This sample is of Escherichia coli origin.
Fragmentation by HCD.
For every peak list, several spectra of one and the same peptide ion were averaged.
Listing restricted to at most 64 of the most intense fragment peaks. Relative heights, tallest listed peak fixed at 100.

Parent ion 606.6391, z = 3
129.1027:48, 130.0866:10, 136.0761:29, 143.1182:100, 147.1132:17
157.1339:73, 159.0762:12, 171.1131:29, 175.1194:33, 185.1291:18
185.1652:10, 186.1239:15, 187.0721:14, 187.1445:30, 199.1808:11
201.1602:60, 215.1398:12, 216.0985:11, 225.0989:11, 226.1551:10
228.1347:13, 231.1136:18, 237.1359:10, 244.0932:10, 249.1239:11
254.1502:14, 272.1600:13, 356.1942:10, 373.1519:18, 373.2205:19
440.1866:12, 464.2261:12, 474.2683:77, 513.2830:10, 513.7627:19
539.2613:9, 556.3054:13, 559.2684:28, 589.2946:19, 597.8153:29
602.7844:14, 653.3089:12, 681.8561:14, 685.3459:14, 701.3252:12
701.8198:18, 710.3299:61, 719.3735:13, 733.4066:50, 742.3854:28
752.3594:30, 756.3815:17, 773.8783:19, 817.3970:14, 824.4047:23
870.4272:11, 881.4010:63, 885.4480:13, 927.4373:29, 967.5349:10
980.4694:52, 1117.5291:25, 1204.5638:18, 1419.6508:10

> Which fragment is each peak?
y1 +R 175.1194, y3 +PT 373.2205, y4 +T 474.2683, y5 +D 589.2946, y6 +Y 752.3594, y7 +E 881.4010, y8 +V 980.4694, y9 +H 1117.5291, y9++ 559.2684, y10 +S 1204.5638, y10++ 602.7844, y11++ +T 653.3089, y12 +N 1419.6508, y12++ 710.3299, y13++ +I(me) 773.8783, y14++ +T 824.4047, b2 +GI 171.1131, b3 +T 272.1600, y3-NH3 356.1942, y12-H2O++ 701.3252, y12-NH3++ 701.8198, b3-H2O 254.1502, a2 143.1182, internal IT-CO 187.1445, internal IT 215.1398, internal NT 216.0985, internal SH 225.0989, internal HV 237.1359, internal NTSH 440.1866, Y immonium 136.0761

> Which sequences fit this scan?
GITI(me)NTSHVEYDTPTR (near certain)

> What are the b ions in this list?
b2 and b3.